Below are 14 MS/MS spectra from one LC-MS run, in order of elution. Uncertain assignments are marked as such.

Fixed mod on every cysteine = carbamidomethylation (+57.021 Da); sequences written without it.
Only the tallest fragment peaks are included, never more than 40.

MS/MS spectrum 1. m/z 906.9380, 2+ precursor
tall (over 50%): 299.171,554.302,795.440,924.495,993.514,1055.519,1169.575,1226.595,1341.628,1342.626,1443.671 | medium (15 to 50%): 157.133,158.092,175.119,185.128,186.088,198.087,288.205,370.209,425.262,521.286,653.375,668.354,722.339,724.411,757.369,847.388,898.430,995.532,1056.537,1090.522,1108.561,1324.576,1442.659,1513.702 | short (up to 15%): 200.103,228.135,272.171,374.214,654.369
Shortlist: {"ALNATDGNMEAAVEHLR as its M+1 isotope": "near certain"}
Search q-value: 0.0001
Matched peaks: 157.133 (a2); 158.092 (y1-NH3); 175.119 (y1); 185.128 (b2); 186.088 (int. NA); 228.135 (int. LN); 288.205 (y2); 299.171 (b3); 370.209 (b4); 425.262 (y3); 554.302 (y4); 653.375 (y5); 724.411 (y6); 757.369 (y14++); 795.440 (y7); 924.495 (y8); 1055.519 (y9); 1169.575 (y10); 1226.595 (y11); 1324.576 (y12-NH3); 1341.628 (y12); 1342.626 (y12 iso1); 1442.659 (y13); 1443.671 (y13 iso1); 1513.702 (y14)

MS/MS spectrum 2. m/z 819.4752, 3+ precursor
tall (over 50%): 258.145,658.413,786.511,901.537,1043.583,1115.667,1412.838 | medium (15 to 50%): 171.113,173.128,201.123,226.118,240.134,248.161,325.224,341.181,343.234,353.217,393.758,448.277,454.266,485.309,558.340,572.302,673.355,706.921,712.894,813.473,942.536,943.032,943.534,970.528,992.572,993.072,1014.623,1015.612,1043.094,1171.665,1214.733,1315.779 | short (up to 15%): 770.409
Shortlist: {"IGSITVNKETPTVTIDKPISLTK as its M+1 isotope": "near certain"}
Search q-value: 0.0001
Matched peaks: 171.113 (b2); 173.128 (int. SI-CO); 201.123 (int. SI); 240.134 (b3-H2O); 248.161 (y2); 258.145 (b3); 341.181 (int. DKP); 343.234 (y3-H2O); 353.217 (b4-H2O); 393.758 (y7++); 448.277 (y4); 454.266 (b5-H2O); 558.340 (y10++); 658.413 (y6); 706.921 (y13++); 712.894 (b14-NH3++); 786.511 (y7); 813.473 (b8); 901.537 (y8); 942.536 (b9); 943.032 (y17++); 943.534 (y17++ iso1); 992.572 (y18++); 993.072 (y18++ iso1); 1014.623 (y9); 1043.094 (y19++); 1043.583 (b10); 1115.667 (y10); 1171.665 (y22++); 1214.733 (y11); 1315.779 (y12); 1412.838 (y13)

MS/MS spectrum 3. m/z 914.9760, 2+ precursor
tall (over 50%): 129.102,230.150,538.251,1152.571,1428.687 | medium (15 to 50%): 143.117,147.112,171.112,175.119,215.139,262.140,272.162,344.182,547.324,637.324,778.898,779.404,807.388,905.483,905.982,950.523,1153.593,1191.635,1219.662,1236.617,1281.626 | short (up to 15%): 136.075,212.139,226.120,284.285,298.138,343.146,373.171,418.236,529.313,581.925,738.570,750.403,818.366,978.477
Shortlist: {"AVTKFESDVTIVFEDK as its M+1 isotope": "near certain"}
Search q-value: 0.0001
Matched peaks: 129.102 (y1-H2O); 143.117 (a2); 147.112 (y1); 171.112 (b2); 212.139 (int. TK-H2O); 215.139 (int. TI); 230.150 (int. TK); 262.140 (y2); 272.162 (b3); 373.171 (y3-H2O); 529.313 (b5-H2O); 538.251 (y4); 547.324 (b5); 637.324 (y5); 750.403 (y6); 778.898 (y13++); 779.404 (y13++ iso1); 905.483 (precursor-H2O++); 905.982 (precursor-H2O++ iso1); 950.523 (y8); 1152.571 (y10); 1191.635 (b11); 1281.626 (y11); 1428.687 (y12)

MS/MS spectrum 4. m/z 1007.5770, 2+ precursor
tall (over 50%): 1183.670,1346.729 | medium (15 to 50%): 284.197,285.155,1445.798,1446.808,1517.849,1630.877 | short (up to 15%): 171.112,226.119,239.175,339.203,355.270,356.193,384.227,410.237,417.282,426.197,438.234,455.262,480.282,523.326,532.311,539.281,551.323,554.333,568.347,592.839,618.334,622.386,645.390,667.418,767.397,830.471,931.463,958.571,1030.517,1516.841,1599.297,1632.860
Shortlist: {"IGLVNAVYPQAELLDAAKK as its M+1 isotope": "near certain"}
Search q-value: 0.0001
Matched peaks: 171.112 (b2); 226.119 (int. PQ); 284.197 (b3); 285.155 (int. VNA); 384.227 (int. GLVN); 417.282 (y4); 426.197 (int. PQAE); 480.282 (b5-NH3); 532.311 (y5); 539.281 (int. PQAEL); 551.323 (b6-NH3); 568.347 (b6); 645.390 (y6); 667.418 (b7); 830.471 (b8); 958.571 (y9); 1183.670 (y11); 1346.729 (y12); 1445.798 (y13); 1446.808 (y13 iso1); 1516.841 (y14); 1517.849 (y14 iso1); 1630.877 (y15)

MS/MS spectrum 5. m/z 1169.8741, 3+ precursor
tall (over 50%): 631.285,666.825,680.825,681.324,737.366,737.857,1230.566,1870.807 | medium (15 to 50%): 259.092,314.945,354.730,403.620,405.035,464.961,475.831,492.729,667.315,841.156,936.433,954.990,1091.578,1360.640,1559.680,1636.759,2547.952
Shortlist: {"AICHELDHLDGVLYPDVAEEPVRDVEEEEE as its M+1 isotope": "toss-up"}
Matched peaks: 259.092 (y2-H2O); 631.285 (b11++); 680.825 (b12++); 681.324 (b12++ iso1); 737.366 (b13++); 1230.566 (y10); 1360.640 (b12); 1559.680 (y13); 1636.759 (b14); 1870.807 (y16)

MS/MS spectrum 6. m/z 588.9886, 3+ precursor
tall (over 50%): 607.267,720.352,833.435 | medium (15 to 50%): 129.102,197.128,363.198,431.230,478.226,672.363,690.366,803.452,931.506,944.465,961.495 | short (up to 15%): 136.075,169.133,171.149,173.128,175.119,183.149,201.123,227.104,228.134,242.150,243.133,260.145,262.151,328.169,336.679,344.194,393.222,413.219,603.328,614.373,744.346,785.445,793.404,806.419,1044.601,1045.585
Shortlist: {"KMPVFSIQLLEDTSR as its M+1 isotope": "near certain"}
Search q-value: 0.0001
Matched peaks: 169.133 (int. PV-CO); 173.128 (int. SI-CO); 175.119 (y1); 197.128 (int. PV); 201.123 (int. SI); 242.150 (int. IQ); 243.133 (int. LE); 260.145 (b2); 262.151 (y2); 328.169 (int. MPV); 336.679 (b6-H2O++); 344.194 (int. PVF); 363.198 (y3); 393.222 (b7-H2O++); 431.230 (int. PVFS); 478.226 (y4); 603.328 (b5); 607.267 (y5); 690.366 (b6); 720.352 (y6); 785.445 (b7-H2O); 803.452 (b7); 833.435 (y7); 931.506 (b8); 944.465 (y8-NH3); 961.495 (y8)

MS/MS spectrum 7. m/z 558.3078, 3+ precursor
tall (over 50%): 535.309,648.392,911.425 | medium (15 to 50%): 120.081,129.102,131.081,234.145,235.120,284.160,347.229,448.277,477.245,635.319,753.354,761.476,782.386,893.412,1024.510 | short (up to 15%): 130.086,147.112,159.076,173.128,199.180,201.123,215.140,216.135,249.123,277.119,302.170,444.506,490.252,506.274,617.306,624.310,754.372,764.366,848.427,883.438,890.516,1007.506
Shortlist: {"GTPHLEFELLSTLSK as its M+1 isotope": "near certain"}
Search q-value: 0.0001
Matched peaks: 120.081 (imm F); 129.102 (y1-H2O); 130.086 (y1-NH3); 131.081 (a2); 147.112 (y1); 159.076 (b2); 173.128 (int. LS-CO); 201.123 (int. LS); 215.140 (int. TL); 216.135 (y2-H2O); 234.145 (y2); 235.120 (int. PH); 249.123 (int. EF-CO); 277.119 (int. EF); 284.160 (int. LST-H2O); 302.170 (int. LST); 347.229 (y3); 448.277 (y4); 477.245 (int. PHLE); 506.274 (b5); 535.309 (y5); 617.306 (b6-H2O); 624.310 (int. PHLEF); 635.319 (b6); 648.392 (y6); 753.354 (int. PHLEFE); 761.476 (y7); 764.366 (b7-H2O); 782.386 (b7); 890.516 (y8); 893.412 (b8-H2O); 911.425 (b8); 1024.510 (b9)

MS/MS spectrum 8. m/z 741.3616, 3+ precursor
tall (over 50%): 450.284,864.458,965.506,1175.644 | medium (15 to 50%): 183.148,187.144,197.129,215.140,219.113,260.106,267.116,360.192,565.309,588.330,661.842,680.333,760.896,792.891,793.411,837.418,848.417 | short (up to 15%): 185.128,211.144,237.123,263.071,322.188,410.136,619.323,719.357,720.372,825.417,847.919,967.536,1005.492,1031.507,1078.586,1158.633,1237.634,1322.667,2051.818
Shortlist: {"LTYMQFDM[Oxidation]PLTAIDDFRK as its M+1 isotope": "near certain"}
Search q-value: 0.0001
Matched peaks: 183.148 (int. PL-CO); 185.128 (int. AI); 187.144 (a2); 197.129 (b2-H2O); 211.144 (int. PL); 215.140 (b2); 260.106 (int. MQ); 263.071 (int. DM[Oxidation]); 360.192 (b3-H2O); 410.136 (int. FDM[Oxidation]); 450.284 (y3); 565.309 (y4); 588.330 (y10++); 661.842 (y11++); 680.333 (y5); 719.357 (y12++); 760.896 (y13-CH4SO++); 792.891 (y13++); 793.411 (y6); 847.919 (y14-H2O++); 848.417 (y14-NH3++); 864.458 (y7); 965.506 (y8); 1078.586 (y9); 1175.644 (y10); 1322.667 (y11)

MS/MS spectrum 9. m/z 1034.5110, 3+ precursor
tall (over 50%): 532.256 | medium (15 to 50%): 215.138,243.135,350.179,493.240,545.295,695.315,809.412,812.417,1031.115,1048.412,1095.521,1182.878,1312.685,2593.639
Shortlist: {"ELAGTGLAVWEEPKGGYFVSVDVYPGCAK as its M+2 isotope": "toss-up"}
Matched peaks: 215.138 (a2); 243.135 (b2); 532.256 (y5); 695.315 (y6); 1095.521 (y10)

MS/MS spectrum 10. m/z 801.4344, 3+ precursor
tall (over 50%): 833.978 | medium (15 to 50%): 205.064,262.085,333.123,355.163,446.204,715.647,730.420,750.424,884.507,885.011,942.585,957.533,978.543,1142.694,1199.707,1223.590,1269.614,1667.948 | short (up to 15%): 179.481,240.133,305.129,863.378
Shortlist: {"M[Oxidation]GGALSTTPAADLGSIVIKEALNR as its M+1 isotope": "very likely"}
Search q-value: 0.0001
Matched peaks: 205.064 (b2); 240.133 (int. PAA); 262.085 (b3); 305.129 (a4); 333.123 (b4); 355.163 (int. PAAD); 446.204 (b5); 730.420 (y6); 833.978 (y16++); 884.507 (y17++); 885.011 (y17++ iso1); 942.585 (y8); 978.543 (y19++); 1142.694 (y10); 1199.707 (y11)

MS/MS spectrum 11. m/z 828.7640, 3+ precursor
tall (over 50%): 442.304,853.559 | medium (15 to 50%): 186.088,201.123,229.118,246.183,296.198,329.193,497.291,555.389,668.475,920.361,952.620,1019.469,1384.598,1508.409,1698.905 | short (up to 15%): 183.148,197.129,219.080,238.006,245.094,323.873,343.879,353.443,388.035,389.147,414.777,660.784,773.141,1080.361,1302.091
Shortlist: {"LVFHPDYM[Oxidation]YSDFVGQILPVVK as its M+1 isotope": "likely", "LVFHP[Oxidation]DYMYSDFVGQILPVVK as its M+1 isotope": "long shot"}
These differ only in where the modification sits.
Matched peaks (first sequence): 186.088 (int. GQ); 197.129 (int. PV); 246.183 (y2); 296.198 (int. PVV); 442.304 (y4); 497.291 (b4); 555.389 (y5); 668.475 (y6); 853.559 (y8); 952.620 (y9); 1019.469 (b8); 1384.598 (b11)

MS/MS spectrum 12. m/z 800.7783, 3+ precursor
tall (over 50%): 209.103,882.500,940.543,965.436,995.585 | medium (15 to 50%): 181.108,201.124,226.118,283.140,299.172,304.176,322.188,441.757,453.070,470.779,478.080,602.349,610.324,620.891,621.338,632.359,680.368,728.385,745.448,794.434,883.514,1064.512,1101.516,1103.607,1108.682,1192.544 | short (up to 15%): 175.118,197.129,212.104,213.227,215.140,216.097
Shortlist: {"HAIGLEN[Deamidated]GDGVQVLIHIGLDTVK as its M+1 isotope": "very likely"}
Matched peaks: 181.108 (a2); 201.124 (int. TV); 209.103 (b2); 304.176 (b3-H2O); 322.188 (b3); 441.757 (y8++); 621.338 (b6); 632.359 (y6); 745.448 (y7); 794.434 (precursor-H2O+++); 882.500 (y8); 965.436 (b10); 995.585 (y9); 1064.512 (b11); 1108.682 (y10); 1192.544 (b12)

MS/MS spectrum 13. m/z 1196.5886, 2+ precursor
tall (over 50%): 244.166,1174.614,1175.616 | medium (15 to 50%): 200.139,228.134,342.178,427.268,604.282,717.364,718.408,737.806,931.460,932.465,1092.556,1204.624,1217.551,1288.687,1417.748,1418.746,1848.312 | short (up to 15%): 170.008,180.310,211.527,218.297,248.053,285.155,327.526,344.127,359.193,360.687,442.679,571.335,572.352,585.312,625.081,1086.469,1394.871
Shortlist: {"NLGGIEEM[Oxidation]NEIPDMIFIVDPK as its M+2 isotope": "very likely", "NLGGIEEM[Oxidation]N[Deamidated]EIPDMIFIVDPK as its M+1 isotope": "long shot"}
Deamidation and a 13C precursor both add about 1 Da.
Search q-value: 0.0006
Matched peaks (first sequence): 200.139 (a2); 228.134 (b2); 244.166 (y2); 285.155 (b3); 342.178 (b4); 344.127 (int. PDM); 359.193 (y3); 571.335 (y5); 604.282 (int. PDMIF); 717.364 (int. PDMIFI); 718.408 (y6); 1174.614 (y10); 1175.616 (y10 iso1)

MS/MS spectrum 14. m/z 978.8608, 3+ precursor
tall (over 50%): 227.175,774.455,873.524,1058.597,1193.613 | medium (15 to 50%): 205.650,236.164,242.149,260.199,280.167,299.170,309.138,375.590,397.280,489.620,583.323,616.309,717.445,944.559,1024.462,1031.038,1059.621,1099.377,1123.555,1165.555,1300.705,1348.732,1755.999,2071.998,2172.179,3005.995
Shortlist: {"IIVAYNM[Oxidation]DKEPVTAAELNAVGAMAALLK as its M+2 isotope": "likely", "IIVAYNMDKEP[Oxidation]VTAAELNAVGAMAALLK as its M+2 isotope": "long shot"}
These differ only in where the modification sits.
Matched peaks (first sequence): 227.175 (b2); 260.199 (y2); 299.170 (int. LNA); 397.280 (b4); 717.445 (y7); 774.455 (y8); 873.524 (y9); 944.559 (y10); 1058.597 (y11)

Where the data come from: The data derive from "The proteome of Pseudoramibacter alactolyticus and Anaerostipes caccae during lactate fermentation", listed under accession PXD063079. The study's record names Anaerostipes caccae and Pseudoramibacter alactolyticus. The sample: material: cells; time: mid-exponential phase. Cleaved with trypsin. Mass spectrometer Q Exactive, fragmentation HCD.